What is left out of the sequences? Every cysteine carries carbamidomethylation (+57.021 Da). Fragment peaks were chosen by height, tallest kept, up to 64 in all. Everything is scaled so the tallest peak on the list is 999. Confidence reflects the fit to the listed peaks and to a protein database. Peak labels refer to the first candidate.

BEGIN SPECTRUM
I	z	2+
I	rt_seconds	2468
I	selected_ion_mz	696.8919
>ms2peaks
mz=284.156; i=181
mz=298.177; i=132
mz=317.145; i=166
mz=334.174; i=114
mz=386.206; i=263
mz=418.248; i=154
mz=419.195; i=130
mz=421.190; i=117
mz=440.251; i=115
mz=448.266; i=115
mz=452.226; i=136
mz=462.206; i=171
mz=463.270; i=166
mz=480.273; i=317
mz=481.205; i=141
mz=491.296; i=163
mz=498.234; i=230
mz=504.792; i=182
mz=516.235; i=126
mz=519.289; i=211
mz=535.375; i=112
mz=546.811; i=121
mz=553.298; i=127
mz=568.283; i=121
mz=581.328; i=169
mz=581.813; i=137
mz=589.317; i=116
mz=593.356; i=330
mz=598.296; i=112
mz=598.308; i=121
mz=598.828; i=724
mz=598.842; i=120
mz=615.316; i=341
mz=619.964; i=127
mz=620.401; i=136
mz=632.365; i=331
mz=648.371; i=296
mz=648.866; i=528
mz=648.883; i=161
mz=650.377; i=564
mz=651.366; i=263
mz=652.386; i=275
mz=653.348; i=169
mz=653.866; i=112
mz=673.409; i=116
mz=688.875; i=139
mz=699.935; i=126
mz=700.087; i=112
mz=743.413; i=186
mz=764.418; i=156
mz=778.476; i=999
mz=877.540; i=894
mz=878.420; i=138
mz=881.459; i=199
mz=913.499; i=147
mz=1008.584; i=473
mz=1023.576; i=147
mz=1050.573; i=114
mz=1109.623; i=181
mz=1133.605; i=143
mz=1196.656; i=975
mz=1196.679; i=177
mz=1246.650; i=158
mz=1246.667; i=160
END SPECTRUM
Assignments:
mz,ion
284.16,b3
334.17,internal-GLY
419.20,internal-VSTM
480.27,y4
498.23,b5-18
504.79,y9^2
516.24,b5
546.81,y10-17^2
593.36,y5
598.84,y11^2
615.32,b6
648.37,y12^2
650.38,y6
743.41,b7
778.48,y7
877.54,y8
913.50,b9
1008.58,y9
1109.62,y10
1133.61,b11
1196.68,y11
1246.67,b12
First choice: PVSTMVKGLYGIK
Confidence: 99%
Mass error: -11.1 ppm | Bond coverage: 11 of 12 | Residues whose order the peaks leave open: Y10-G11

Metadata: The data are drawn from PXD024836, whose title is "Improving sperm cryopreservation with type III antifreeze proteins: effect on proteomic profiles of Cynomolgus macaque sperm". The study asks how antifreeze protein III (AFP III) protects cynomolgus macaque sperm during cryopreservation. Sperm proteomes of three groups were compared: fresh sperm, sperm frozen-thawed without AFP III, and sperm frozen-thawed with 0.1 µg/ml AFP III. The sample: organism: Macaca fascicularis; material: sperm. Cleavage enzyme: trypsin. Acquired on timsTOF Pro.